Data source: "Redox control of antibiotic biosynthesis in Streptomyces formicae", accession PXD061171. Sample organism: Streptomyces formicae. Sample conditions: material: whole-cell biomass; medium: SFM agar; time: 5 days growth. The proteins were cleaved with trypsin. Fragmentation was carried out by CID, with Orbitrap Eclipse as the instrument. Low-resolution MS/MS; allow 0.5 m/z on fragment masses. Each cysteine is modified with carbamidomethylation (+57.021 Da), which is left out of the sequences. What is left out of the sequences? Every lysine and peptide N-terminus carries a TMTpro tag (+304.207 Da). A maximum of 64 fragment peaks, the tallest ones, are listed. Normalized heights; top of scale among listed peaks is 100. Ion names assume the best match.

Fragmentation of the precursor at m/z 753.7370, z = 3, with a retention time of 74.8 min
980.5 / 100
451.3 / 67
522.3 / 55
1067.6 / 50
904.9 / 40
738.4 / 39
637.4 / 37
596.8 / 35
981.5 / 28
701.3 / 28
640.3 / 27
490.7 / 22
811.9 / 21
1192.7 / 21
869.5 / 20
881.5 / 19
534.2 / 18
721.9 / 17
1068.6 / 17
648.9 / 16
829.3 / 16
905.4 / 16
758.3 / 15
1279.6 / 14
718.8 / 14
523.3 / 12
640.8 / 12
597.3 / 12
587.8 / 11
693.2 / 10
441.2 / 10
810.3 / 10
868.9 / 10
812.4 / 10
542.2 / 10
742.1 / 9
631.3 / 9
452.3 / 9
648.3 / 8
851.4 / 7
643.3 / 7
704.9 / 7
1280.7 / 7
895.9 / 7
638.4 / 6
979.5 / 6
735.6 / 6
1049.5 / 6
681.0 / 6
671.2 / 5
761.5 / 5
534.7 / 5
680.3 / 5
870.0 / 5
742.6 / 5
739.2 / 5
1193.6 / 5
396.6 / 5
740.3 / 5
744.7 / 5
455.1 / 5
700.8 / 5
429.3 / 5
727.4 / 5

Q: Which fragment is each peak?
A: 980.5 y6 or b7; 451.3 y1; 522.3 y2; 1067.6 b8; 738.4 y4; 637.4 y3; 596.8 y8^2+; 640.3 y9^2+ or b10^2+; 490.7 y6^2+ or b7^2+; 811.9 b13^2+; 1192.7 y8; 869.5 b14^2+; 881.5 b6; 534.2 b8^2+; 1068.6 b8 isotope; 905.4 b15^2+; 1279.6 b10 or y9; 523.3 y2 isotope; 587.8 y8-18^2+; 441.2 b6^2+; 810.3 b5; 631.3 b10-18^2+ or y9-18^2+; 851.4 y5; 704.9 b11^2+; 638.4 y3 isotope; 1049.5 b8-18; 681.0 y10-18^2+; 761.5 b12^2+; 739.2 y4 isotope; 1193.6 y8 isotope

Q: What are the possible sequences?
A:
- FGATEAVSPDELTDAK, confident